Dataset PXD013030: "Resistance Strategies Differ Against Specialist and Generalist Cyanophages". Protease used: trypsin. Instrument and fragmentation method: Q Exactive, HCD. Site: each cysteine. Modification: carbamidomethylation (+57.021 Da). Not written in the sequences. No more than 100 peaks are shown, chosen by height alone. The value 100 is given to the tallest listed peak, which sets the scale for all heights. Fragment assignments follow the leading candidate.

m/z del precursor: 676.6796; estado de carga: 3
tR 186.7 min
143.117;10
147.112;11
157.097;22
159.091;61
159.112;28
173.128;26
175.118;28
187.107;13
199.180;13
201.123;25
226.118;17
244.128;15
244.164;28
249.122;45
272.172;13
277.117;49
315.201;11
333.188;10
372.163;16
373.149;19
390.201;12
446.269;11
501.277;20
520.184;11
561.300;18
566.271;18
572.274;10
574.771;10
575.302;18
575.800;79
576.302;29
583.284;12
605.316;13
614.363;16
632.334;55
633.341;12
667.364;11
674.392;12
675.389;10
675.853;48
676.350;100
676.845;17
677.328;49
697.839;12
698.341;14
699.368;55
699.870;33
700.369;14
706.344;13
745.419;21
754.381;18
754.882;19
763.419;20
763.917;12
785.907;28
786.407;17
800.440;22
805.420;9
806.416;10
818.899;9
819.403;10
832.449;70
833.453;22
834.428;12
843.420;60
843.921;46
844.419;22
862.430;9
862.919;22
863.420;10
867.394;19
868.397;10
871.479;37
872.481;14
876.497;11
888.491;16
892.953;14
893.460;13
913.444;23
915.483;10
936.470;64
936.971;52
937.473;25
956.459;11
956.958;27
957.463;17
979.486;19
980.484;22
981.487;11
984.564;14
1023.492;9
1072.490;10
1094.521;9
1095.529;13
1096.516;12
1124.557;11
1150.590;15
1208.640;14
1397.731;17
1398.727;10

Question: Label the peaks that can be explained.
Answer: [(157.097, "b2"), (159.091, "W immonium"), (175.118, "y1"), (226.118, "b3-H2O"), (244.128, "b3"), (272.172, "y2"), (372.163, "int FSH"), (501.277, "y4"), (614.363, "y5"), (785.907, "y13^2"), (786.407, "y13^2 13C"), (800.440, "y6"), (843.420, "y14^2"), (843.921, "y14^2 13C"), (844.419, "y14^2 13C2"), (871.479, "y7"), (872.481, "y7 13C"), (892.953, "y15^2"), (893.460, "y15^2 13C"), (936.470, "y16^2"), (936.971, "y16^2 13C"), (937.473, "y16^2 13C2"), (984.564, "y8"), (1208.640, "y10")]

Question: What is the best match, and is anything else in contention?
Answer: GVSVDSQFSHLAWIQTPR, probability 99%